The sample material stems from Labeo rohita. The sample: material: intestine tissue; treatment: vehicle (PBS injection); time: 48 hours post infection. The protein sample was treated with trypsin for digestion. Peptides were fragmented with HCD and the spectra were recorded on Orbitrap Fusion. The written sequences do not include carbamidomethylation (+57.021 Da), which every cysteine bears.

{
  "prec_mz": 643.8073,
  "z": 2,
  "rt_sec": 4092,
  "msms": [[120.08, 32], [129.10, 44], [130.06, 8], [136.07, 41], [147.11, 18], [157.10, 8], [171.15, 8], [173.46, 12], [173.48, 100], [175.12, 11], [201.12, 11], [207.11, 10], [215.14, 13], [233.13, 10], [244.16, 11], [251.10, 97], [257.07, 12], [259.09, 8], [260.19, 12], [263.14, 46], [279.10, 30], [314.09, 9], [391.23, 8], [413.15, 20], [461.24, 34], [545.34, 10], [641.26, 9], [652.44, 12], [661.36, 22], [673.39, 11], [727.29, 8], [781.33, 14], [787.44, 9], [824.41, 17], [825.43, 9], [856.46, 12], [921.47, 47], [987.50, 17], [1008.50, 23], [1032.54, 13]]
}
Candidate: DYSPYWNTIK, 99%
PTMs: none
Monoisotopic mass: 1285.5979 Da
Bond coverage: 6 of 9
Matched peaks: 129.10 = y1-18; 136.07 = imm(Y); 147.11 = y1; 215.14 = internal-TI; 251.10 = a2; 260.19 = y2; 279.10 = b2; 461.24 = y7^2+; 661.36 = y5; 824.41 = y6; 921.47 = y7; 1008.50 = y8